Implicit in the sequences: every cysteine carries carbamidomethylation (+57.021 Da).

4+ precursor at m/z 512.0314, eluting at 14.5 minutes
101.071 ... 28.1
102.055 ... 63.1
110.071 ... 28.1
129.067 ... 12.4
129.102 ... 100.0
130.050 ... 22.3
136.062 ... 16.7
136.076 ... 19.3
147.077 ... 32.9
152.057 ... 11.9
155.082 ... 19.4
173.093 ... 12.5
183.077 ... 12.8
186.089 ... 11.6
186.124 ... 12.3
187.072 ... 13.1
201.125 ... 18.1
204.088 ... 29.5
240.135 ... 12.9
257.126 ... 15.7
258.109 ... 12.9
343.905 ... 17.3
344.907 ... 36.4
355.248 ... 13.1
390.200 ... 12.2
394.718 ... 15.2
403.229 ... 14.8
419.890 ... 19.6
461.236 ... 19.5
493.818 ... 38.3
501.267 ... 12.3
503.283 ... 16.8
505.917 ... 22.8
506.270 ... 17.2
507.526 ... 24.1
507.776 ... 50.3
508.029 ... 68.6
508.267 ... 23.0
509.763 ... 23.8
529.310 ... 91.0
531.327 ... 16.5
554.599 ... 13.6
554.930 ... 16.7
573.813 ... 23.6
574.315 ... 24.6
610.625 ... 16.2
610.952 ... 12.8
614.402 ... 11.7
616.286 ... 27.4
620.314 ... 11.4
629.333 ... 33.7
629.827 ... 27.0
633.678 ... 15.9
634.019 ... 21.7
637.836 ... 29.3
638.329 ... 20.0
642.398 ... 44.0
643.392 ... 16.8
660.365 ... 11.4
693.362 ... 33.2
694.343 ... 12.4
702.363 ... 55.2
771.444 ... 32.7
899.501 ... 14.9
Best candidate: RVVSSIEQKTEGAEKKQQ
ID confidence: 99%
PTMs: none; Precursor error: +2.5 ppm; Matched intensity: 57%; Bond coverage: 11 of 17; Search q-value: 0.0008; Protein: 14-3-3 protein zeta/delta (YWHAZ, P63104); Species: Homo sapiens
Fragment matches:
- 101.071: imm. Q
- 102.055: imm. E
- 129.067: y1-18
- 130.050: y1-17
- 147.077: y1
- 187.072: internal EG
- 201.125: internal SI
- 257.126: y2-18
- 258.109: y2-17
- 355.248: b3
- 394.718: y7^2
- 403.229: y3
- 419.890: b11^3
- 506.270: y13^3
- 507.526: p-18^4
- 507.776: p-17^4
- 508.029: p-17^4 M+1
- 509.763: y9^2
- 529.310: b5
- 531.327: y4
- 573.813: y10^2
- 574.315: y10^2 M+1
- 614.402: a6
- 629.333: b11^2
- 633.678: b17^3
- 637.836: y11^2
- 642.398: b6
- 660.365: y5
- 693.362: b13^2
- 702.363: y12^2
- 771.444: b7
- 899.501: b8

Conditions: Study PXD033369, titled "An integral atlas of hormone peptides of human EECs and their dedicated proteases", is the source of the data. The biological source of the sample is Homo sapiens. Conditions of this sample: genotype: wild type. These peptides were analyzed without prior protease digestion. Spectrometer: Orbitrap Exploris 480.